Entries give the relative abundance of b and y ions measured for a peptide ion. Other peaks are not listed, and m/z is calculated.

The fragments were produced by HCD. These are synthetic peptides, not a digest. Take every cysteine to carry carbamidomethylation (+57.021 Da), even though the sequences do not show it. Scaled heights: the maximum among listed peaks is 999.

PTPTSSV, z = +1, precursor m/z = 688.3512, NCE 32
490.251  999 <y5>
199.108  270 <b2>
591.298  130 <y6>
292.150  110 <y3>
205.118  50 <y2>
393.198  50 <y4>
397.208  50 <b4>
484.240  40 <b5>
571.272  30 <b6>

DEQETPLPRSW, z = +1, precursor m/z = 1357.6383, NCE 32
1242.611  999 <y10>
856.468  949 <y7>
1113.569  480 <y9>
755.420  340 <y6>
545.283  270 <y4>
1066.516  240 <b9>
603.226  150 <b5>
502.178  120 <b4>
1153.548  120 <b10>
373.135  100 <b3>
700.278  80 <b6>
813.362  70 <b7>

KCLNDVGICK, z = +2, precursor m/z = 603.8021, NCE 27
307.143  999 <y2>
1078.502  765 <y9>
900.461  542 <b8>
576.317  425 <y5>
918.471  383 <y8>
477.249  340 <y4>
631.287  298 <b5>
147.113  276 <y1>
289.133  266 <b2>
539.755  223 <y9²⁺>
805.387  202 <y7>
1060.491  202 <b9>
787.377  191 <b7>
730.355  170 <b6>
420.228  96 <y3>
691.344  96 <y6>
402.217  64 <b3>
516.260  53 <b4>
346.176  32 <y6²⁺>

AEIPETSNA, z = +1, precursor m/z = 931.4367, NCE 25
618.273  999 <y6>
731.357  100 <y7>
641.314  60 <b6>
728.346  50 <b7>
392.178  40 <y4>
540.266  30 <b5>
842.389  30 <b8>
201.087  20 <b2>
314.171  20 <b3>
411.224  10 <b4>

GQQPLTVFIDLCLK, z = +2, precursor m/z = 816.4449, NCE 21
1318.744  999 <y11>
314.146  400 <b3>
723.905  340 <y12²⁺>
908.491  280 <y7>
659.876  210 <y11²⁺>
186.087  200 <b2>
724.399  200 <b7>
1007.559  130 <y8>
1108.607  120 <y9>
648.339  80 <y5>
761.423  60 <y6>
1446.802  60 <y12>
625.330  50 <b6>
524.283  40 <b5>
533.312  40 <y4>
420.228  30 <y3>
984.551  30 <b9>
1221.691  30 <y10>
147.113  20 <y1>
260.197  20 <y2>
411.199  20 <b4>
504.283  20 <y8²⁺>
871.467  20 <b8>
1485.777  20 <b13>
1212.662  10 <b11>

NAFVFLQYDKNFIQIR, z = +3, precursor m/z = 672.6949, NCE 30
792.930  999 <y12²⁺>
915.999  869 <y14²⁺>
842.464  739 <y13²⁺>
333.156  490 <b3>
186.087  400 <b2>
719.396  340 <y11²⁺>
1196.642  230 <y9>
662.854  190 <y10²⁺>
790.457  170 <y6>
1033.579  170 <y8>
416.262  150 <y3>
529.346  130 <y4>
1324.701  130 <y10>
918.552  110 <y7>
175.119  90 <y1>
598.825  90 <y9²⁺>
676.414  90 <y5>
951.517  80 <y15²⁺>
432.224  60 <b4>
1437.785  50 <y11>
288.203  20 <y2>

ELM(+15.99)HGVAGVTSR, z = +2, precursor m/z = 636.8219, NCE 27
746.416  999 <y8>
883.474  619 <y9>
442.241  609 <y9²⁺>
515.759  599 <y10²⁺>
590.326  599 <y6>
519.289  280 <y5>
689.394  240 <y7>
572.301  190 <y11²⁺>
390.169  170 <b3>
683.318  150 <b6>
363.199  140 <y3>
527.228  140 <b4>
584.250  100 <b5>
243.134  90 <b2>
175.119  70 <y1>
754.355  70 <b7>
262.151  60 <y2>
910.445  60 <b9>
1030.510  50 <y10>
462.267  40 <y4>
1011.493  10 <b10>

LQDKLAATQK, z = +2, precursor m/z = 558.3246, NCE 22
874.499  999 <y8>
242.150  799 <b2>
501.783  440 <y9²⁺>
631.377  330 <y6>
518.293  320 <y5>
147.113  310 <y1>
447.256  270 <y4>
357.177  230 <b3>
759.472  220 <y7>
669.393  210 <b6>
376.219  190 <y3>
485.272  190 <b4>
969.536  190 <b9>
841.478  160 <b8>
598.356  150 <b5>
437.753  130 <y8²⁺>
275.171  100 <y2>
740.430  100 <b7>
380.240  40 <y7²⁺>

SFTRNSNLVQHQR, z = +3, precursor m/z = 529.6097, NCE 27
568.295  999 <y4>
920.458  545 <b8>
807.374  454 <b7>
440.236  318 <y3>
667.363  318 <y5>
676.861  318 <y11²⁺>
303.178  182 <y2>
404.191  182 <b7²⁺>
460.733  182 <b8²⁺>
175.119  136 <y1>
334.185  136 <y5²⁺>
1019.527  136 <b9>
220.622  91 <y3²⁺>
284.651  91 <y4²⁺>
390.727  91 <y6²⁺>
642.826  91 <b11²⁺>
693.331  45 <b6>

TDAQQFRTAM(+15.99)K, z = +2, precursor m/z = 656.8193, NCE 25
548.782  999 <y9²⁺>
897.461  140 <y7>
1019.490  100 <b9>
1166.526  100 <b10>
217.082  90 <b2>
294.148  90 <y2>
622.334  90 <y5>
769.403  90 <y6>
147.113  70 <y1>
416.178  60 <b4>
513.263  60 <y8²⁺>
288.119  50 <b3>
544.236  50 <b5>
583.767  50 <b10²⁺>
847.406  50 <b7>
466.233  40 <y4>
606.296  40 <y10²⁺>
1025.520  40 <y8>
365.185  30 <y3>
948.453  30 <b8>
1096.557  30 <y9>
691.305  20 <b6>
510.249  10 <b9²⁺>